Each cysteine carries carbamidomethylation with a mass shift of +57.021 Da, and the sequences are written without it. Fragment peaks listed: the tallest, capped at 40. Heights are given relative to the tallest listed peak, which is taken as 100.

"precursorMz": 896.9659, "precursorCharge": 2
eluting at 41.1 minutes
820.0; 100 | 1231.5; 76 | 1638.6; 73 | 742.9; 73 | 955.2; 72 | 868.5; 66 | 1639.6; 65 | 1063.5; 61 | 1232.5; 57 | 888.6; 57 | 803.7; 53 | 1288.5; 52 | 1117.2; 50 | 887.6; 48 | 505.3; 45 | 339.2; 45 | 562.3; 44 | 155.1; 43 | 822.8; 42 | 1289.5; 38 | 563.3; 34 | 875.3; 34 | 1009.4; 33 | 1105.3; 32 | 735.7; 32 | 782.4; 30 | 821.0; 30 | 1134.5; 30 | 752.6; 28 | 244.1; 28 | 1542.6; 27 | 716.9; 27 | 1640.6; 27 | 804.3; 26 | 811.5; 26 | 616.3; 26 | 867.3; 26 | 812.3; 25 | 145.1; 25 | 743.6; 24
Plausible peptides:
- GPPGPVGPPGLTGPSGEPGR(+10.01) (90%)
Theoretical neutral mass: 1791.9143 Da | Matched intensity: 52% | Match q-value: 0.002 | Observed mass: 1791.917 Da
Ion assignments:
ion	m/z
b2	155.1
y3	339.2
b6	505.3
b7	562.3
y13++	616.3
y16++	742.9
y18++	820.0
y9	867.3
y19++	868.5
prec-H2O++	887.6
y12	1134.5
y13	1231.5
y13 13C	1232.5
y14	1288.5
y14 13C	1289.5
y18	1638.6
y18 13C	1639.6

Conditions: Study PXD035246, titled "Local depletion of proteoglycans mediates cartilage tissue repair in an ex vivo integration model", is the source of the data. Origin (species): Sus scrofa domesticus. Porcine articular cartilage explants were injured (cut) or left uninjured and cultured to study how damaged cartilage surfaces integrate. Newly synthesized proteins were labelled by pulsed SILAC (heavy arginine and lysine for 7 days after a light pre-culture) and the integration tissue was analysed by proteomics. Conditions of this sample: material: articular cartilage explant; medium: SILAC DMEM with 10% dialyzed FBS, heavy arginine and lysine. The proteins underwent trypsin digestion. Data were collected with HCD fragmentation on Orbitrap Fusion Lumos. MS2 resolution: low (0.5 m/z tolerance).